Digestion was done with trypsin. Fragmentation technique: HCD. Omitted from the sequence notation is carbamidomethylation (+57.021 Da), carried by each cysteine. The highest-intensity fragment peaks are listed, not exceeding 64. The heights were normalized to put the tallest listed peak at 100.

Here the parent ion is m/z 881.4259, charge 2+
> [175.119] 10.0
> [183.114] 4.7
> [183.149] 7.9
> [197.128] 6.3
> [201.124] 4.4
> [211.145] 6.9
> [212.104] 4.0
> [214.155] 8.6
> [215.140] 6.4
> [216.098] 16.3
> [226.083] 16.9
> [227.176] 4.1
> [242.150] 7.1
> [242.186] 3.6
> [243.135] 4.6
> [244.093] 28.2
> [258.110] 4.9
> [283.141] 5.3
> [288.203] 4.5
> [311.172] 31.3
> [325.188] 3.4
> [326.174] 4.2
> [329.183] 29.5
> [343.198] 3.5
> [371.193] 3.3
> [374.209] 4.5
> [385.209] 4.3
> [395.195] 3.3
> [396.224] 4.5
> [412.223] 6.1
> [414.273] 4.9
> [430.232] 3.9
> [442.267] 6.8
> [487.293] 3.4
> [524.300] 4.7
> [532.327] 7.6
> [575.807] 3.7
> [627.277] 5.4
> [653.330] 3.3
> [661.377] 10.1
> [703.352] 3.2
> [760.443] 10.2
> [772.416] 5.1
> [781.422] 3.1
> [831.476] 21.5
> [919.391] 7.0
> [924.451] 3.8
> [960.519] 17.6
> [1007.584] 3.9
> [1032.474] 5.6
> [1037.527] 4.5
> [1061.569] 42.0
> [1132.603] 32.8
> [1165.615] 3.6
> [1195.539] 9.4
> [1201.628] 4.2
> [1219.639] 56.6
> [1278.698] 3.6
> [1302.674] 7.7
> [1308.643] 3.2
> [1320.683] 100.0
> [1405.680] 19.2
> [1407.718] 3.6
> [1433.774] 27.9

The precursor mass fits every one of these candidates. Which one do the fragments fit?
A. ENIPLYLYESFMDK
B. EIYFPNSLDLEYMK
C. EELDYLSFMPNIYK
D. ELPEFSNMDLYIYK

A = ENIPLYLYESFMDK. How many b and y ions does each candidate match? 6 for A, 1 for B, 0 for C and 1 for D.

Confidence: very high
Ions assigned:
216.098,a2
226.083,b2-H2O
244.093,b2
325.188,internal NIP
329.183,a3
374.209,internal PLY
487.293,internal IPLY
627.277,y5
919.391,y7
1032.474,y8
1195.539,y9
1405.680,y11
Likely co-fragmented peptide: LSQITSATEAVEMILR/2 at m/z 881.47, with y1 175.119, b2 201.124, y2 288.203, b4 442.267, y4 532.327, y5 661.377, y6 760.443, y7 831.476, y8 960.519, y9 1061.569, y10 1132.603, y11 1219.639, y12 1320.683, y13 1433.774